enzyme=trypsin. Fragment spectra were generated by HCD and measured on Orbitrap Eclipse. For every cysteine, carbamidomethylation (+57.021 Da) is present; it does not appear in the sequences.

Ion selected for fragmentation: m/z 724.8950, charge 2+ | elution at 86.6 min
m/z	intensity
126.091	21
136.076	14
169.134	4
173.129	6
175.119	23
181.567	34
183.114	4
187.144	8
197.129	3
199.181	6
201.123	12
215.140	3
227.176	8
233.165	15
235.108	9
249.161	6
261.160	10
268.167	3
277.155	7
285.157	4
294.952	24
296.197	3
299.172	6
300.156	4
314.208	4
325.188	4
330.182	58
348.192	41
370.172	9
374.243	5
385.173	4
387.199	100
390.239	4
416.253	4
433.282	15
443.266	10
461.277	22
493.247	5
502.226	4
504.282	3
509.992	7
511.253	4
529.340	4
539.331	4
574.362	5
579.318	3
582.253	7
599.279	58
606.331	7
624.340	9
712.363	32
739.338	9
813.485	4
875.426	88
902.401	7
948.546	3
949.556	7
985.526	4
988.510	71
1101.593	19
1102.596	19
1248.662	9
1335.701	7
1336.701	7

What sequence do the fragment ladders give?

Precursor m/z 724.8950 at 2+ works out to 1447.775 Da neutral mass.

y ladder, starting at 19.018 for water plus a proton, read from the C-terminus:
y1 175.119: +156.101 = R
y3 387.199: +212.080 = a gap, perhaps D + P
y4 502.226: +115.027 = D
y5 599.279: +97.053 = P
y6 712.363: +113.084 = L/I
y7 875.426: +163.063 = Y
y8 988.510: +113.084 = L/I
y9 1101.593: +113.083 = L/I
y10 1248.662: +147.069 = F
y11 1335.701: +87.039 = S
Delta (MH+ - last y): 113.08 = L/I

Reading from the N-terminal end, the b series starts at a proton (1.007):
b2 201.123: +200.116 = a gap, perhaps L/I + S, or T + V
b3 348.192: +147.069 = F
b4 461.277: +113.085 = L/I
b5 574.362: +113.085 = L/I

Together the steps give LSFLLYLPD[212.080]R, with each open stretch written as its mass. L = Leu or Ile.

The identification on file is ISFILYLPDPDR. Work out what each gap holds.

212.080 Da is PD, whose residues add up to 212.080.
Whole peptide: calculated 1447.771 Da, measured 1447.775.

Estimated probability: 0.99
Fragment ions: 387.199 [y3], 875.426 [y7], 988.510 [y8], 599.279 [y5], 330.182 [b3-H2O], 348.192 [b3], 712.363 [y6], 175.119 [y1], 461.277 [b4], 1102.596 [y9 M+1], 1101.593 [y9], 233.165 [int FI-CO], 433.282 [a4], 136.076 [Imm-Y], 201.123 [b2], 261.160 [int FI], 443.266 [b4-H2O], 370.172 [y3-NH3], 1248.662 [y10], 235.108 [int SF], 227.176 [int IL], 582.253 [y5-NH3], 1336.701 [y11 M+1], 277.155 [int LY], 1335.701 [y11], 173.129 [a2], 249.161 [int LY-CO], 199.181 [int IL-CO], 574.362 [b5], 374.243 [int FIL], 183.114 [b2-H2O], 502.226 [y4], 390.239 [int ILY]